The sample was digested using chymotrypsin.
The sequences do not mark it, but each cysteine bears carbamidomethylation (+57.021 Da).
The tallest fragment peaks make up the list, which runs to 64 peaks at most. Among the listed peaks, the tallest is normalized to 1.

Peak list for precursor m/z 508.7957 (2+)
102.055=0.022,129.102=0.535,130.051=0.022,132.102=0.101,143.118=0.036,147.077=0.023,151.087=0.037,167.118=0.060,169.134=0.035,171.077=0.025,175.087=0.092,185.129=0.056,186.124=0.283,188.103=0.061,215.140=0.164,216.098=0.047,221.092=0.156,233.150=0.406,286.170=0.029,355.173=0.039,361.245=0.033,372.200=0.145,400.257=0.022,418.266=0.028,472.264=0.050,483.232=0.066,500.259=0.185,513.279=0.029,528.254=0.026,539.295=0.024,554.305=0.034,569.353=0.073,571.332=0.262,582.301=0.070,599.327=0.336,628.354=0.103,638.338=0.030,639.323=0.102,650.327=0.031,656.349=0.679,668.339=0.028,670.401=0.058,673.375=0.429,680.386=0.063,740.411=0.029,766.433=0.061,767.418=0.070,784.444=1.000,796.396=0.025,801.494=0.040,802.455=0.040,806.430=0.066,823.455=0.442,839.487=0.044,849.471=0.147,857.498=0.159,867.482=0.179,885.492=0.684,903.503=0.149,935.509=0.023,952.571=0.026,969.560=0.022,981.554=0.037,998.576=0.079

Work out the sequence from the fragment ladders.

Precursor (2+) at m/z 508.7957: neutral mass 1015.577 Da.

Start at 19.018 (water plus a proton) and follow the y series from the C-terminus:
y1 132.102: +113.084 = L/I
y2 233.150: +101.048 = T
y3 361.245: +128.095 = K
y4 418.266: +57.021 = G
y(n) 801.494: +383.228 = a stretch that the mass alone does not identify
MH+ exceeds the last y ion by 215.09, corresponding to perhaps N + T, or Q + S (order unknown)

b-ion series, N-terminus onward, starting at 1.007 (a proton):
b2 216.098: +215.091 = perhaps N + T, or Q + S (order unknown)
b3 372.200: +156.102 = R
b4 500.259: +128.059 = Q
b5 599.327: +99.068 = V
b6 656.349: +57.022 = G
b7 784.444: +128.095 = K
b8 885.492: +101.048 = T
MH+ - H2O - last b ion: 113.08 = L/I

Putting the steps together: (215.091 Da)RQVGKTL. This is not a full sequence. L = Leu or Ile.

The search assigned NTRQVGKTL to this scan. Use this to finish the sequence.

215.091: NT, 215.091 by calculation
Peptide mass: 1015.577 Da (calculated).

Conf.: 99%
What each peak is: b7 = 784.44; b8 = 885.49; b6 = 656.35; y2 = 233.15; b5 = 599.33; internal GK = 186.12; a5 = 571.33; b4 = 500.26; b8-H2O = 867.48; y2-H2O = 215.14; a8 = 857.50; b3 = 372.20; a6 = 628.35; b6-NH3 = 639.32; y1 = 132.10; b7-NH3 = 767.42; b5-NH3 = 582.30; b4-NH3 = 483.23; b7-H2O = 766.43; a2 = 188.10; a4 = 472.26; b2 = 216.10; y7 = 801.49; b3-NH3 = 355.17; y3 = 361.25; b6-H2O = 638.34; y4 = 418.27; y4-H2O = 400.26